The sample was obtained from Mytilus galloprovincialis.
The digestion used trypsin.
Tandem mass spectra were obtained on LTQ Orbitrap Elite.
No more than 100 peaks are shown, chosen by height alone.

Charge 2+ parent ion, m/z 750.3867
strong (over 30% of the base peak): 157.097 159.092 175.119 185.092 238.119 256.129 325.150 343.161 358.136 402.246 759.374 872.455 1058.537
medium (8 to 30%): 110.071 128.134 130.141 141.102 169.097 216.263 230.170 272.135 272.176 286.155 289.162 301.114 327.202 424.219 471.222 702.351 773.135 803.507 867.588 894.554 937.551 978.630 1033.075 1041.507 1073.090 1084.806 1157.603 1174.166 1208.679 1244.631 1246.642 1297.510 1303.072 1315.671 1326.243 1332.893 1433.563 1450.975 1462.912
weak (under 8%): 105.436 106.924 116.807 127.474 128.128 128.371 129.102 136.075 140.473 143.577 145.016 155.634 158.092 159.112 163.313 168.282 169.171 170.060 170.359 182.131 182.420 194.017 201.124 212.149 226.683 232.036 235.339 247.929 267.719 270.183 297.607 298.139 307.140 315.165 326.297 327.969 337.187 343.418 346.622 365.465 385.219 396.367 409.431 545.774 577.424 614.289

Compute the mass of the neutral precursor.
Taking the proton mass 1.00728 off the m/z and then multiplying by 2 gives 1498.759 Da.

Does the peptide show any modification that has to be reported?
Nope.

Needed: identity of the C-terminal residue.
Arginine, i.e. R.

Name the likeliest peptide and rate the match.
#1 SPASVWIGANDINR (confidence 0.99)

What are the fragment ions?
m/z 175.119: y1 +R
m/z 289.162: y2 +N
m/z 402.246: y3 +I
m/z 702.351: y6 +AND
m/z 759.374: y7 +G
m/z 872.455: y8 +I
m/z 1058.537: y9 +W
m/z 1157.603: y10 +V
m/z 1244.631: y11 +S
m/z 1315.671: y12 +A
m/z 185.092: b2 +SP
m/z 256.129: b3 +A
m/z 343.161: b4 +S
m/z 158.092: y1-NH3
m/z 272.135: y2-NH3
m/z 385.219: y3-NH3
m/z 614.289: y5-NH3
m/z 1041.507: y9-NH3
m/z 238.119: b3-H2O
m/z 325.150: b4-H2O
m/z 424.219: b5-H2O
m/z 157.097: a2
m/z 315.165: a4
m/z 141.102: PA-CO internal
m/z 169.097: PA internal
m/z 286.155: VW internal
m/z 301.114: AND internal
m/z 358.136: GAND internal
m/z 159.092: imm(W)
m/z 128.128: reporter
m/z 128.134: reporter
m/z 130.141: reporter